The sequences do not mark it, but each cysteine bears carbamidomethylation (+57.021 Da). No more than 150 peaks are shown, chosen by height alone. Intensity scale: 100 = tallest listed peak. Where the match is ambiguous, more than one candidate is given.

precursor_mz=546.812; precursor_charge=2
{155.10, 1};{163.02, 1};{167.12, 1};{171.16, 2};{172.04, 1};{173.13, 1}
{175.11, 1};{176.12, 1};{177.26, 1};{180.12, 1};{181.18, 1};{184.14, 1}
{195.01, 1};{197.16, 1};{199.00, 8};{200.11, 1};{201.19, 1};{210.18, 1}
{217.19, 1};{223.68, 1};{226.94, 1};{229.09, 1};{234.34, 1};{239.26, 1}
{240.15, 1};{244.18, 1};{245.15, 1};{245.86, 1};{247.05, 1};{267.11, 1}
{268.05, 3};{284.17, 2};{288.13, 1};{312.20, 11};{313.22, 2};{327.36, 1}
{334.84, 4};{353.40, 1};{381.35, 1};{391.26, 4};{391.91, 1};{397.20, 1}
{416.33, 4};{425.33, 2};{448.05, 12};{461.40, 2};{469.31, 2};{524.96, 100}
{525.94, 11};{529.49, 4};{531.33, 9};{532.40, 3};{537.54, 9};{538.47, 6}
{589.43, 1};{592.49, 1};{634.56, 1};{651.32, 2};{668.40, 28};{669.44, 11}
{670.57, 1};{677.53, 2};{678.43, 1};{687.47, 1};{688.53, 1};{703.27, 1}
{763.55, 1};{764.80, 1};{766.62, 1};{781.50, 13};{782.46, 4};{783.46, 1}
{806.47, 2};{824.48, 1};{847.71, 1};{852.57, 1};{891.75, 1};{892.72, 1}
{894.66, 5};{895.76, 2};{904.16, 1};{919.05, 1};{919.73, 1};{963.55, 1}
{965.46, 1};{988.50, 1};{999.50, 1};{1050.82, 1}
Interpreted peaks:
416.33,y4
531.33,y5
668.40,y6
334.84,y6^2
781.50,y7
391.26,y7^2
894.66,y8
448.05,y8^2
199.00,b2
312.20,b3
284.17,a3
537.54,p-H2O^2
532.40,y5 13C
669.44,y6 13C
782.46,y7 13C
895.76,y8 13C
Putative peptide: (+26)-TALIHDGLAR
Conf.: moderate
Competing matches: none in contention

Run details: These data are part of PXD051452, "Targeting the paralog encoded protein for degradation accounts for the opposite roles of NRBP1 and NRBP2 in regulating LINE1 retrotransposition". The origin of the sample is Homo sapiens. Experimental condition: strain: MCF-7; material: cells; extract: immunoprecipitate, in-gel trypsin digest. Digestion enzyme: trypsin. Fragments were measured at unit resolution, so match them within 0.5 m/z.